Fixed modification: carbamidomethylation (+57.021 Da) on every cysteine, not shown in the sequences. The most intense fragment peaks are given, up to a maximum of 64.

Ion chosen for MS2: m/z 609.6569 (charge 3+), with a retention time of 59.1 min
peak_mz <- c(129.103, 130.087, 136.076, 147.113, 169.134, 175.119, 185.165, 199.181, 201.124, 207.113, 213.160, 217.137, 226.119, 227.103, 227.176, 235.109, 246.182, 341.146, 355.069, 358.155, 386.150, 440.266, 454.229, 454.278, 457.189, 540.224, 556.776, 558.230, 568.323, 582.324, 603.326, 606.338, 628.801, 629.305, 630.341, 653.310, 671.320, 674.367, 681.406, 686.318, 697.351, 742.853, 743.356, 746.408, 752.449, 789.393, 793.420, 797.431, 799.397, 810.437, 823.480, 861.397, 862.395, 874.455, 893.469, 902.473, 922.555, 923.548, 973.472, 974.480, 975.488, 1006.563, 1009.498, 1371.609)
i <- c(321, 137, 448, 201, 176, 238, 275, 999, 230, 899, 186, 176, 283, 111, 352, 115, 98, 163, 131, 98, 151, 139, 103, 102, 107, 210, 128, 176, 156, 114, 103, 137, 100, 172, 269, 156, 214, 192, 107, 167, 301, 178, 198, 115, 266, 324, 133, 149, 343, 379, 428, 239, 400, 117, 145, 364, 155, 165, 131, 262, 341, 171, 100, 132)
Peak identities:
207.113	a2
823.480	y8
129.103	y1-H2O
752.449	y7
201.124	y2-NH3
147.113	y1
568.323	y5
922.555	y9
130.087	y1-NH3
235.109	b2
681.406	y6
454.278	y4
Candidate: SFPQCATLVAALNHVAK
Probability correct: 99%
Modifications: only the fixed ones; Formula: C81H131N23O23S; Mass error: -1.1 ppm; Matched intensity: 22%; Bonds covered: 8 of 16; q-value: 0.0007; Residues whose order the peaks leave open: S1-F2, P3-L8, H14-A16

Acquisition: Enzymatic digestion was performed using trypsin. Peptides were fragmented with HCD.